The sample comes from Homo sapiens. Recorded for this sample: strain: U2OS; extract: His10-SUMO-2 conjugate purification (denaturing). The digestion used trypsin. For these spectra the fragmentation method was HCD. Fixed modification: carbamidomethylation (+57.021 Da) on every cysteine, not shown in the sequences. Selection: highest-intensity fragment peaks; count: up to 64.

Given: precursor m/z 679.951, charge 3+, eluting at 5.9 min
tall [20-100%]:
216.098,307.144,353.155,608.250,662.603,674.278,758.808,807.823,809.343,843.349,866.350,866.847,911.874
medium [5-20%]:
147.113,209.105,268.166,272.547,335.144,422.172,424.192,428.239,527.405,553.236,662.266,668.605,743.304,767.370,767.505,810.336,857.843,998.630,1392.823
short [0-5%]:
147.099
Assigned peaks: 147.113 y(1), 307.144 y(2), 422.172 y(3), 743.304 y(12)++, 807.823 y(13)++, 843.349 y(14)++, 911.874 y(15)++, 608.250 y(15)+++, 216.098 b(2), 353.155 b(3), 424.192 b(4), 553.236 b(5), 810.336 b(7), 866.350 b(15)++, 335.144 b(3)-H2O, 857.843 b(15)-NH3++, 674.278 precursor-NH3+++, 209.105 internal HA, 866.847 b(15)++ M+1
Match: SQHAEEQSNNGRYDDCK
Confidence in the match: 0.99
Chemical formula: C79H120N28O34S
Theoretical neutral mass: 2036.8242 Da
Intensity explained: 77%
Taxon: Homo sapiens
Order not fixed by the main ion series: S1-Q2, E6-Q7, S8-D14